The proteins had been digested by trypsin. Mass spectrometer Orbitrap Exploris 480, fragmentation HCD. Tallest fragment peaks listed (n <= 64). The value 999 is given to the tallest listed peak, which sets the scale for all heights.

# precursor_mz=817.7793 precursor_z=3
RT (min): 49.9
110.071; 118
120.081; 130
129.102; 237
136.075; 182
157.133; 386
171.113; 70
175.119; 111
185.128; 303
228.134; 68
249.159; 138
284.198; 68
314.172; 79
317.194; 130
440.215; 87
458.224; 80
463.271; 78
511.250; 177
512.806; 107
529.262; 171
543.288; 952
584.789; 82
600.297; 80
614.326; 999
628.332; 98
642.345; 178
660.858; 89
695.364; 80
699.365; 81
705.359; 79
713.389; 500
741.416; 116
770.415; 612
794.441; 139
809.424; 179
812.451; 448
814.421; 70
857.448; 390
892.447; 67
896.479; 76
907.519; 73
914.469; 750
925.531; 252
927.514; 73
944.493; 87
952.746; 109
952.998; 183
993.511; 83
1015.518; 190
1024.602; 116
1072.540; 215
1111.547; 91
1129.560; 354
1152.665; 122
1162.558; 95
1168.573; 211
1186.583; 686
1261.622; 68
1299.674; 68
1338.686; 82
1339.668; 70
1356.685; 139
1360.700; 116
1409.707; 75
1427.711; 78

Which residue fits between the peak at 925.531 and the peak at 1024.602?
Measured gap 99.071 versus residue mass 99.068: a match to valine (V).

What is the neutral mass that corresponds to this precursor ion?
Neutral mass = 3 × (m/z − 1.00728) = 2450.316 Da.

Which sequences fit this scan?
#1 ALEGSALAVLVAGLGGGTGSGVAPEAAR (prob. 99%)

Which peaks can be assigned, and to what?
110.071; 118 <none>
120.081; 130 <none>
129.102; 237 <none>
136.075; 182 <none>
157.133; 386 <a2>
171.113; 70 <int(AV)>
175.119; 111 <y1>
185.128; 303 <b2>
228.134; 68 <int(VAG)>
249.159; 138 <none>
284.198; 68 <int(LAV)>
314.172; 79 <b3>
317.194; 130 <y3>
440.215; 87 <b5-18>
458.224; 80 <b5>
463.271; 78 <none>
511.250; 177 <b6-18>
512.806; 107 <none>
529.262; 171 <b6>
543.288; 952 <y5>
584.789; 82 <y14-18^2>
600.297; 80 <none>
614.326; 999 <y6>
628.332; 98 <none>
642.345; 178 <b7>
660.858; 89 <none>
695.364; 80 <none>
699.365; 81 <none>
705.359; 79 <y17-18^2>
713.389; 500 <b8>
741.416; 116 <none>
770.415; 612 <y8>
794.441; 139 <b9-18>
809.424; 179 <none>
812.451; 448 <b9>
814.421; 70 <none>
857.448; 390 <y9>
892.447; 67 <none>
896.479; 76 <none>
907.519; 73 <b10-18>
914.469; 750 <y10>
925.531; 252 <b10>
927.514; 73 <none>
944.493; 87 <none>
952.746; 109 <none>
952.998; 183 <none>
993.511; 83 <none>
1015.518; 190 <y11>
1024.602; 116 <b11>
1072.540; 215 <y12>
1111.547; 91 <y13-18>
1129.560; 354 <y13>
1152.665; 122 <b13>
1162.558; 95 <none>
1168.573; 211 <y14-18>
1186.583; 686 <y14>
1261.622; 68 <none>
1299.674; 68 <y15>
1338.686; 82 <y16-18>
1339.668; 70 <y16-17>
1356.685; 139 <y16>
1360.700; 116 <none>
1409.707; 75 <y17-18>
1427.711; 78 <none>

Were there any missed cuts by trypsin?
No, none.

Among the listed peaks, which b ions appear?
b2, b3, b5, b6, b7, b8, b9, b10, b11 and b13.

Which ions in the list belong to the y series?
y1, y3, y5, y6, y8, y9, y10, y11, y12, y13, y14, y15 and y16.